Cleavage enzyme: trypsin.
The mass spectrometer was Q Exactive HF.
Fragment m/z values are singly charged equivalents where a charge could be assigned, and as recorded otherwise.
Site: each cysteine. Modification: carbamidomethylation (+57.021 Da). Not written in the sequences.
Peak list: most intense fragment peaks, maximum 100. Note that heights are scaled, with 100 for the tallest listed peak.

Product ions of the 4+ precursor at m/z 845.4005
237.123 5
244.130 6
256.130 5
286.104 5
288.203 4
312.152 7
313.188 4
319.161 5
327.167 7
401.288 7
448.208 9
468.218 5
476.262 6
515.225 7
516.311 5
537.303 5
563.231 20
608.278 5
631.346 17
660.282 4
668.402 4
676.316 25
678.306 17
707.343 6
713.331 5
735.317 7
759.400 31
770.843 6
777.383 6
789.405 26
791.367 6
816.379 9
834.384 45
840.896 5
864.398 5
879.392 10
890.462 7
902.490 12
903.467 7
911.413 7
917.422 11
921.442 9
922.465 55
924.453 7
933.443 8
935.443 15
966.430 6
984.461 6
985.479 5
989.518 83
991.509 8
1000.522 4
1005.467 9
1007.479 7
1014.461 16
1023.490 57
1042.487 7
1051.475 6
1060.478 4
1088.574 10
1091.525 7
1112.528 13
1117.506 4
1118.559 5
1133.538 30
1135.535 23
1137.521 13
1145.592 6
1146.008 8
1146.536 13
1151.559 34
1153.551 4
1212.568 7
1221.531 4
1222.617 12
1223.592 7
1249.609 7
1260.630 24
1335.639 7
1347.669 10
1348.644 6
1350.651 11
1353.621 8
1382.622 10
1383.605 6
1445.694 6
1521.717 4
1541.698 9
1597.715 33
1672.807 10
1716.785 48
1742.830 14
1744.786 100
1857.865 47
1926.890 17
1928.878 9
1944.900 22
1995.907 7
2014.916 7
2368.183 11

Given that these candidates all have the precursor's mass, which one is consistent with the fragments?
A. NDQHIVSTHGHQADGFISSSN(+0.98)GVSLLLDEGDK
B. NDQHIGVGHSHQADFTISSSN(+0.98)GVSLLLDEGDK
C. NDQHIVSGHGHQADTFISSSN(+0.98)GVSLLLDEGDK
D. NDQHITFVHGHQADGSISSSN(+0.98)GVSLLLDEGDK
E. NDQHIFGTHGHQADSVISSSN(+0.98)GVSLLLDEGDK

A fits best.

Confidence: high, 98%
Matched peaks:
319.161	y3+
448.208	y4+
563.231	y5+
676.316	y6+
789.405	y7+
902.490	y8+
989.518	y9+
1088.574	y10+
1145.592	y11+
1260.630	y12+
1347.669	y13+
1521.717	y15+
924.453	y27+++
608.278	b5+
707.343	b6+
713.331	b13++
770.843	b14++
1597.715	b15+
1744.786	b16+
1857.865	b17+
1944.900	b18+
1117.506	b21++
1146.008	b22++
244.130	y2-H2O+
1014.461	b9-H2O+
1926.890	b18-H2O+
2014.916	b19-NH3+
1007.479	b19-H2O++
1051.475	b20-NH3++
1716.785	a16+
840.896	prec-H2O++++